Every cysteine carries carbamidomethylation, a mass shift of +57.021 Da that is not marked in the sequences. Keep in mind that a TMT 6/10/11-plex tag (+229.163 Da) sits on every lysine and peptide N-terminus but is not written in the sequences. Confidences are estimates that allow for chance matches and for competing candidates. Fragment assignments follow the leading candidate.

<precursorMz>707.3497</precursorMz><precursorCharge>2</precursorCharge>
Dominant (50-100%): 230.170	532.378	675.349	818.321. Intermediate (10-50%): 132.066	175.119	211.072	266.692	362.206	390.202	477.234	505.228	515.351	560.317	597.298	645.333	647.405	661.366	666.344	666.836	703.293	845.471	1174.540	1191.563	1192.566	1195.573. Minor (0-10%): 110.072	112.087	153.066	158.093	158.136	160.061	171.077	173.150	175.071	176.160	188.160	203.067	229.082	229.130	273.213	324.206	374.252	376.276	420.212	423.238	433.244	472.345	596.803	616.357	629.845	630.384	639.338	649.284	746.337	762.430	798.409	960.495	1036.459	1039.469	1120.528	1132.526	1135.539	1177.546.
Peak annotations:
| m/z | ion |
|---|---|
| 175.119 | y1 +R |
| 532.378 | y2 +K |
| 647.405 | y3 +D |
| 762.430 | y4 +D |
| 390.202 | b1 +C |
| 505.228 | b2 +D |
| 158.093 | y1-NH3 |
| 515.351 | y2-NH3 |
| 630.384 | y3-NH3 |
| 845.471 | y5-CH4SO |
| 960.495 | y6-CH4SO |
| 703.293 | b4-CH4SO |
| 818.321 | b5-CH4SO |
| 362.206 | a1 |
| 477.234 | a2 |
| 675.349 | prec-CH4SO^2 |
| 112.087 | immonium R-NH3 |
| 230.170 | tag ion |
Best candidate: CDM(+15.99)DDKR
Conf.: 0.99
Mods: oxidation on M3 | Formula: C50[13C]8H98N14[15N]2O20S2 | Precursor mass error: +3.9 ppm | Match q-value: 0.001 | Protein match: Ras-related protein Rab-10 (Rab10, P61027) | Neutral mass: 1412.685 Da | Order not shown by the fragments: none

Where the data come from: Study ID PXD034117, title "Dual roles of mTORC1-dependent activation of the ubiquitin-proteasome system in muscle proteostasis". This one is from Mus musculus. Recorded for this sample: material: skeletal muscle. Enzymatic digestion was performed using trypsin. Recorded on Q Exactive HF.